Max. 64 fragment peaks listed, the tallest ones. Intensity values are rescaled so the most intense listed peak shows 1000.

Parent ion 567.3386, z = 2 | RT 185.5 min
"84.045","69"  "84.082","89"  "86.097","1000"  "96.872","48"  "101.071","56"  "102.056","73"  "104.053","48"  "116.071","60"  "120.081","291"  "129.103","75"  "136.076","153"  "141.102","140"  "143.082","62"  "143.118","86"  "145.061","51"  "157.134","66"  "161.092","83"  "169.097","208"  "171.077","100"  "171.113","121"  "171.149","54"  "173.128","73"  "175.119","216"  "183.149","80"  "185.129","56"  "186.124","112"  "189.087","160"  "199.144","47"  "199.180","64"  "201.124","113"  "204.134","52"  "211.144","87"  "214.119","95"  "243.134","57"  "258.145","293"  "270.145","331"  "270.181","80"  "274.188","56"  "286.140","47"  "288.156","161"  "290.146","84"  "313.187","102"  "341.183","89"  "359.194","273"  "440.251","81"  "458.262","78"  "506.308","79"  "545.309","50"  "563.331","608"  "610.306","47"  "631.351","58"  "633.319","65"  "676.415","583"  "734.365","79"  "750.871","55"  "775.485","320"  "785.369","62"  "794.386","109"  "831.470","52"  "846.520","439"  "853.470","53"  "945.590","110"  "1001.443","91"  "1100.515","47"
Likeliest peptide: STVAVLGFALR (0.99)
Mods: none; Share of listed intensity explained: 64%; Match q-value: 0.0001; Measured neutral mass: 1132.663 Da; Stretches of unproven order: S1-T2, F8-L10
Peak assignments: y1 at 175.119, y4 at 506.308, y5 at 563.331, y6 at 676.415, y7 at 775.485, y8 at 846.520, y9 at 945.590, b2 at 189.087, b3 at 288.156, b4 at 359.194, b5 at 458.262, b2-18 at 171.077, b3-18 at 270.145, b4-18 at 341.183, b5-18 at 440.251, a2 at 161.092, int. VA-28 at 143.118, int. AL-28 at 157.134, int. VA at 171.113, int. TV-28 at 173.128, int. AL at 185.129, int. TV at 201.124, int. VAV at 270.181, L/I immonium at 86.097, F immonium at 120.081

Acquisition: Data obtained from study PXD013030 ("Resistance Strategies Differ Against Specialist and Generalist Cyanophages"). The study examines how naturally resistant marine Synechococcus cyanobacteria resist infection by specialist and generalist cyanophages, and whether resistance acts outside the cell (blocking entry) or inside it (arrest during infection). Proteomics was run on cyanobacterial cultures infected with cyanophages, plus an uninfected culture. Sample conditions: organism: Synechococcus; treatment: cyanophage infection. Cleavage enzyme: trypsin. The fragmentation method was HCD, and the measurements were made on Q Exactive.